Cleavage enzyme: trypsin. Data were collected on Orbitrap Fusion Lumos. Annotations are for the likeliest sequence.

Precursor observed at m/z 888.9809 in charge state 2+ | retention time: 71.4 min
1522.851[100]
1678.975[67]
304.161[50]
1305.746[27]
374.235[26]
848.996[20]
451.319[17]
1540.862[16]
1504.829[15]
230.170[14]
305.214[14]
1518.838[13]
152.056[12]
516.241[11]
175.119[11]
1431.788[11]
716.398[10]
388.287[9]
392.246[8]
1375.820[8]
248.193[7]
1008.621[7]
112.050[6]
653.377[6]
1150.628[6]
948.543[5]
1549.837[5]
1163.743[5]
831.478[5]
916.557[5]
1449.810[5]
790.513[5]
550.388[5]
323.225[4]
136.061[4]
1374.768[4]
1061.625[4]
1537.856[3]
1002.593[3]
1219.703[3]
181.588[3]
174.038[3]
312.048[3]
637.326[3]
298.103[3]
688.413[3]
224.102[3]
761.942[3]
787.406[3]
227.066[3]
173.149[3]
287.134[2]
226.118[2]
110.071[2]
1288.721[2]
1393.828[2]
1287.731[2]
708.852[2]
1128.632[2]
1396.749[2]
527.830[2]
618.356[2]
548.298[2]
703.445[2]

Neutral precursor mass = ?
1775.947 Da, the result of (m/z minus 1.00728) times 2.

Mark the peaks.
mz,ion
175.119,y1
287.134,y2-NH3
304.161,y2
305.214,tag ion
516.241,y4
618.356,b3-H3PO4
653.377,y8++
688.413,b7-H3PO4++
790.513,int. PFLK[+304.2071]
948.543,y5
1002.593,int. PFLK[+304.2071]PD
1061.625,y6
1163.743,b5-H3PO4
1287.731,y8-H2O
1288.721,y8-NH3
1305.746,y8
1375.820,b7-H3PO4

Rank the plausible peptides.
[+304.2071]-S[+79.9663]PFLK[+304.2071]PDER
Conf.: firm